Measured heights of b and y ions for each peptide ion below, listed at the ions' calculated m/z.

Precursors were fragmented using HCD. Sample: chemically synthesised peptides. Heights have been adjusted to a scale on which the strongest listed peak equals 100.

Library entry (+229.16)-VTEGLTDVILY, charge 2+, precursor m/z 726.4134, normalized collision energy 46
1) 945.509 100 b7
2) 616.350 72 b4
3) 729.434 25 b5
4) 559.329 23 b3
5) 329.239 19 b1
6) 430.286 11 b2
7) 830.482 9 b6
8) 182.081 5 y1
9) 1044.578 4 b8
10) 295.165 3 y2

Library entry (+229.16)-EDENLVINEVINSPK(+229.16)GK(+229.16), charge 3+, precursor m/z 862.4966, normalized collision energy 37
1) 929.478 100 b6
2) 830.409 96 b5
3) 376.276 65 y1
4) 717.325 60 b4
5) 887.608 53 y4
6) 1042.562 35 b7
7) 1088.683 35 y6
8) 444.308 34 y4^2+
9) 474.240 29 b2
10) 487.824 28 y5^2+
11) 974.640 27 y5
12) 601.387 25 y7^2+
13) 359.213 24 b1
14) 544.845 24 y6^2+
15) 433.297 23 y2
16) 1285.647 22 b9
17) 1201.767 21 y7
18) 603.282 20 b3
19) 1156.605 14 b8
20) 650.921 13 y8^2+
21) 772.464 12 y10^2+
22) 829.006 12 y11^2+
23) 1384.716 10 b10
24) 715.443 6 y9^2+
25) 1300.835 6 y8
26) 878.540 5 y12^2+
27) 1429.878 5 y9
28) 1543.921 5 y10
29) 790.555 4 y3
30) 1105.607 4 b16^2+
31) 1657.005 4 y11

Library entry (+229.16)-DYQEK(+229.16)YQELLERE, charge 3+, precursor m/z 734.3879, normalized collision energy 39
1) 345.197 100 b1
2) 771.896 58 b8^2+
3) 304.162 55 y2
4) 561.813 51 b5^2+
5) 707.374 37 b7^2+
6) 659.372 33 y5
7) 643.345 30 b6^2+
8) 636.319 28 b3
9) 508.260 25 b2
10) 765.362 24 b4
11) 828.438 20 b9^2+
12) 928.983 15 y12^2+
13) 546.288 13 y4
14) 1079.537 13 y8
15) 718.901 12 y9^2+
16) 788.415 12 y6
17) 916.473 11 y7
18) 949.501 11 b11^2+
19) 148.060 10 y1
20) 783.422 10 y10^2+
21) 433.204 8 y3
22) 847.452 5 y11^2+
23) 884.980 4 b10^2+

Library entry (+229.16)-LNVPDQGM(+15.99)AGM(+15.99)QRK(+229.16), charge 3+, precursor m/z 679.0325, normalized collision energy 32
1) 634.326 100 y9^2+
2) 768.445 78 b5
3) 556.366 71 b3
4) 343.254 38 b1
5) 457.297 36 b2
6) 740.366 34 y11^2+
7) 376.276 18 y1
8) 330.721 11 y3^2+
9) 846.922 10 y13^2+
10) 468.268 7 y6^2+
11) 432.750 5 y5^2+
12) 953.525 5 b7
13) 789.900 4 y12^2+
14) 266.692 3 y2^2+
15) 541.786 3 y7^2+
16) 896.504 3 b6
17) 404.239 2 y4^2+
18) 864.492 2 y5

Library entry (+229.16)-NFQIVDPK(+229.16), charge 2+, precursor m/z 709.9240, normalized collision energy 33
1) 473.328 100 y2
2) 946.520 26 b6
3) 344.213 8 b1
4) 619.340 8 b3
5) 491.282 5 b2
6) 732.424 5 b4
7) 376.276 3 y1
8) 588.355 3 y3
9) 687.424 3 y4
10) 831.493 3 b5
11) 800.508 1 y5

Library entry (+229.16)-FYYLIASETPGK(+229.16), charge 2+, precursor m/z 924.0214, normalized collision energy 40
1) 530.350 100 y3
2) 703.365 86 b3
3) 377.239 82 b1
4) 540.302 82 b2
5) 816.449 56 b4
6) 376.276 30 y1
7) 631.398 20 y4
8) 929.533 18 b5
9) 918.509 12 y7
10) 847.472 11 y6
11) 433.297 10 y2
12) 1000.570 9 b6
13) 760.440 5 y5
14) 1031.593 5 y8
15) 1087.603 3 b7
16) 1144.677 2 y9
17) 1216.645 2 b8
18) 1317.693 1 b9

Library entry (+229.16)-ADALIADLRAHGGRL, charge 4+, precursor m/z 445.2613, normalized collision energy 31
1) 533.299 100 y10^2+
2) 440.267 78 y8^2+
3) 600.355 67 b4
4) 487.271 65 b3
5) 589.841 45 y11^2+
6) 497.781 25 y9^2+
7) 416.234 20 b2
8) 383.725 16 y7^2+
9) 355.869 4 y10^3+
10) 713.440 4 b5
11) 293.847 3 y8^3+
12) 402.246 3 y4
13) 393.563 2 y11^3+
14) 539.305 2 y5
15) 610.342 2 y6
16) 646.383 1 y12^2+

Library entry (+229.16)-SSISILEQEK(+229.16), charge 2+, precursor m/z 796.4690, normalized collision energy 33
1) 875.504 100 y5
2) 604.350 90 b4
3) 717.434 84 b5
4) 376.276 83 y1
5) 1075.620 82 y7
6) 762.419 73 y4
7) 517.318 70 b3
8) 633.377 70 y3
9) 404.234 64 b2
10) 830.518 62 b6
11) 959.561 60 b7
12) 317.202 48 b1
13) 505.318 42 y2
14) 1216.662 39 b9
15) 1275.736 33 y9
16) 988.588 31 y6
17) 1087.620 30 b8
18) 1188.704 23 y8

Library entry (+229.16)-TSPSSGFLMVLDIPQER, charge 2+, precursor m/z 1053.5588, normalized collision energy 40
1) 642.357 100 y5
2) 529.273 37 y4
3) 175.119 31 y1
4) 331.218 27 b1
5) 418.250 20 b2
6) 893.457 19 b7
7) 1006.541 15 b8
8) 746.388 13 b6
9) 1137.581 8 b9
10) 304.162 5 y2
11) 602.335 5 b4
12) 689.367 5 b5
13) 757.384 5 y6
14) 432.220 3 y3
15) 870.468 3 y7
16) 1100.577 3 y9
17) 1236.650 3 b10
18) 1464.761 3 b12
19) 969.536 2 y8
20) 1213.661 2 y10
21) 1417.751 2 y12

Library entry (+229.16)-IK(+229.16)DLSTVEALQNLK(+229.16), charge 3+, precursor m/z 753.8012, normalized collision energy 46
1) 408.273 100 b3^2+
2) 376.276 54 y1
3) 558.855 45 b6^2+
4) 508.331 40 b5^2+
5) 672.911 33 b8^2+
6) 489.360 24 y2
7) 603.403 23 y3
8) 464.815 20 b4^2+
9) 815.539 19 b3
10) 608.389 18 b7^2+
11) 343.254 12 b1
12) 731.461 11 y4
13) 708.429 7 b9^2+
14) 1015.655 6 b5
15) 350.760 5 b2^2+
16) 928.623 5 b4
17) 1116.703 5 b6
18) 700.512 4 b2
19) 844.545 4 y5
20) 915.582 4 y6
21) 1344.814 4 b8
22) 942.564 2 b13^2+
23) 1044.625 2 y7
24) 1215.771 2 b7

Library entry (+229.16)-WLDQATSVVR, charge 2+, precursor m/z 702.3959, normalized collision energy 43
1) 175.119 100 y1
2) 644.361 67 b3
3) 760.431 62 y7
4) 416.250 50 b1
5) 772.419 33 b4
6) 529.334 21 b2
7) 843.456 20 b5
8) 988.542 17 y9
9) 875.458 13 y8
10) 274.187 12 y2
11) 1031.536 11 b7
12) 460.288 10 y4
13) 632.373 10 y6
14) 944.504 8 b6
15) 561.336 7 y5
16) 373.256 6 y3
17) 1130.604 2 b8